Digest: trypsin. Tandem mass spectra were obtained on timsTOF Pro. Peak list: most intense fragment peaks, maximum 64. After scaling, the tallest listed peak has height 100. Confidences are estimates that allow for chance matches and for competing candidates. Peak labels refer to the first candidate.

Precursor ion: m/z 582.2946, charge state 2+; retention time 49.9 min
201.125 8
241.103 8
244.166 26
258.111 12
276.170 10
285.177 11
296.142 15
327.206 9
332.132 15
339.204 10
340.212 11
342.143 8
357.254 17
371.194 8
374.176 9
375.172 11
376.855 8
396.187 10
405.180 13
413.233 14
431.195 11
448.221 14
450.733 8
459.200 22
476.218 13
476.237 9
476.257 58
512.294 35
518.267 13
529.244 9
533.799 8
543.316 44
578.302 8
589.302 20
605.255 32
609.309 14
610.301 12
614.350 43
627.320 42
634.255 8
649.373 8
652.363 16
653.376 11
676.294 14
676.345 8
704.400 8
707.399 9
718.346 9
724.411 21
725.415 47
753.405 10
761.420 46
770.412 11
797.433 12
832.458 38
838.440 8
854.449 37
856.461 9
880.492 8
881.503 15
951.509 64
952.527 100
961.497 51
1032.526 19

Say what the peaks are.
244.166 y2; 357.254 y3; 543.316 y5; 614.350 y6; 761.420 y7; 832.458 y8; 961.497 y9; 1032.526 y10; 332.132 b3; 371.194 int. AGEI; 405.180 int. FAGE

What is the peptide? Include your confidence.
MAEAFAGEIPK (confidence 0.99)

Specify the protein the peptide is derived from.
AP-2 complex subunit alpha-2 (AP2A2, O94973), residues 143 to 153.